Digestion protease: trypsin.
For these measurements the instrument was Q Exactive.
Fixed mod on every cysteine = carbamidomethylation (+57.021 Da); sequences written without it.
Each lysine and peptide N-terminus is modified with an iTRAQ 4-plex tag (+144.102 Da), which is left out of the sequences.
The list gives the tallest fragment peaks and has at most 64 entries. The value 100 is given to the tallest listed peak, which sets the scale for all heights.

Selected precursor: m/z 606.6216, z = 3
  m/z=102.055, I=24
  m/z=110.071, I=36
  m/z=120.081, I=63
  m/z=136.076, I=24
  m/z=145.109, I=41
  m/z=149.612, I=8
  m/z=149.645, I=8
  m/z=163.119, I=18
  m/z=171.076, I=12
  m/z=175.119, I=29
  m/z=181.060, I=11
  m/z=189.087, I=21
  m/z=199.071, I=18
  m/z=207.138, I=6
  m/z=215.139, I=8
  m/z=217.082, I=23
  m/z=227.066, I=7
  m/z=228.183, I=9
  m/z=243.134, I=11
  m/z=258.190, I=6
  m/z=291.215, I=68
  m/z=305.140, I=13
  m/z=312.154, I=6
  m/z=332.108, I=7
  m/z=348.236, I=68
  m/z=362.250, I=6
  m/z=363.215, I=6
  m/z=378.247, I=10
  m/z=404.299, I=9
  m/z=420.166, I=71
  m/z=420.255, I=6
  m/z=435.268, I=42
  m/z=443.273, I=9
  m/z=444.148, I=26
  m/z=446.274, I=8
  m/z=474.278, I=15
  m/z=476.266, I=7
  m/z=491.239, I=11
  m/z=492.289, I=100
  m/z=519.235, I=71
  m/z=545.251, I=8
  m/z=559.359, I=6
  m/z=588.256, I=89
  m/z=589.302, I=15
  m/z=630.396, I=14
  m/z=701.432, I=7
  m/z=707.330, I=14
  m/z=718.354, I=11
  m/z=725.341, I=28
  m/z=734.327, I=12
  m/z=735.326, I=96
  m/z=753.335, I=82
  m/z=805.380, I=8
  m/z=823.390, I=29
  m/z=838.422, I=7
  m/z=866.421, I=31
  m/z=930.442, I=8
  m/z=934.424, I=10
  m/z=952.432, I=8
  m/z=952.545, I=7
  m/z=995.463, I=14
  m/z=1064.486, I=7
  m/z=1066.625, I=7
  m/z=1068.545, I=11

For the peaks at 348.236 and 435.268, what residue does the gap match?
The match is serine (S): gap 87.032, residue mass 87.032.

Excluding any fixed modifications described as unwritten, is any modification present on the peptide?
No, none.

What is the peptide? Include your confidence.
CDVSFLESEDGSGK (0.99)

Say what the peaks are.
102.055 -> immonium E, 120.081 -> immonium F, 145.109 -> intact tag, 189.087 -> int. ES-CO, 199.071 -> int. ES-H2O, 215.139 -> int. LE-CO, 217.082 -> int. ES, 243.134 -> int. LE, 291.215 -> y1, 305.140 -> b1, 332.108 -> int. SED, 348.236 -> y2, 420.166 -> b2, 435.268 -> y3, 474.278 -> y4-H2O, 491.239 -> a3, 492.289 -> y4, 519.235 -> b3, 588.256 -> b4-H2O, 589.302 -> y5-H2O, 718.354 -> y6-H2O, 725.341 -> a5, 735.326 -> b5-H2O, 753.335 -> b5, 805.380 -> y7-H2O, 823.390 -> y7, 838.422 -> a6, 866.421 -> b6, 934.424 -> y8-H2O, 952.432 -> y8, 995.463 -> b7, 1064.486 -> b8-H2O

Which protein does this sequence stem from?
Hexokinase-2 (Hk2, O08528), residues 886 to 899.